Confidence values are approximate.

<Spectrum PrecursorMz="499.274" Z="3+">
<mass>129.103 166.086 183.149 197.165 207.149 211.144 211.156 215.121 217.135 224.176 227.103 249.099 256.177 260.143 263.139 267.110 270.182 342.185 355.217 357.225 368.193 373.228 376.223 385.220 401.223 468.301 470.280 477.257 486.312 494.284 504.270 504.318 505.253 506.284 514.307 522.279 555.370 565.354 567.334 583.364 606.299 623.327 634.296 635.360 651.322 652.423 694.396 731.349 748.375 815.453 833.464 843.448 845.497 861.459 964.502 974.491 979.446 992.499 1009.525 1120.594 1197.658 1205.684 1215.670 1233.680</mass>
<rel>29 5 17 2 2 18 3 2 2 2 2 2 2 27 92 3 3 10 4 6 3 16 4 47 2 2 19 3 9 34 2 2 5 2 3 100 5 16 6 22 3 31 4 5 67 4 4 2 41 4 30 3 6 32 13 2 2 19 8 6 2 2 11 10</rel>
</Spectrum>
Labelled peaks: 166.09 = y1 | 263.14 = y2 | 376.22 = y3 | 504.32 = y4 | 635.36 = y5 | 845.50 = y7 | 256.18 = b2 | 385.22 = b3 | 522.28 = b4 | 651.32 = b5 | 748.38 = b6 | 861.46 = b7 | 992.50 = b8 | 1120.59 = b9 | 1233.68 = b10 | 486.31 = y4-H2O | 368.19 = b3-NH3 | 504.27 = b4-H2O | 505.25 = b4-NH3 | 634.30 = b5-NH3 | 731.35 = b6-NH3 | 843.45 = b7-H2O | 974.49 = b8-H2O | 1215.67 = b10-H2O | 357.23 = a3 | 494.28 = a4 | 623.33 = a5 | 833.46 = a7 | 964.50 = a8 | 1205.68 = a10 | 183.15 = int(PI-CO) | 211.14 = int(PI) | 227.10 = int(EP) | 249.10 = int(EH-H2O) | 260.14 = int(MK) | 267.11 = int(EH) | 342.19 = int(PIM) | 373.23 = int(IMK) | 470.28 = int(PIMK) | 583.36 = int(PIMKI)
Rank 1: RVEHEPIMKIPF
Confidence in the match: very strong
Formula: C69H110N18O17S | Calculated monoisotopic mass: 1494.8017 Da | Share of listed intensity explained: 86% | Bond coverage: 10 of 11 | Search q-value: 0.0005 | Taxon: Caenorhabditis elegans | Precursor neutral mass: 1494.800 Da | Residues whose order the peaks leave open: R1-V2

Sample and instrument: Species sampled: Caenorhabditis elegans. Sample details: strain: syp-4::ha(ie29); gfp::cosa-1(meIs8); genotype: HA-tagged SYP-4, GFP-tagged COSA-1; material: meiotic nuclei from germline; time: young adult (48 hours after L1); medium: peptone-enriched nematode growth medium with E. coli OP50; treatment: bait: anti-HA antibody (SYP-4::HA); extract: anti-HA immunoprecipitation, in-gel digestion. Proteins were cut into peptides with chymotrypsin.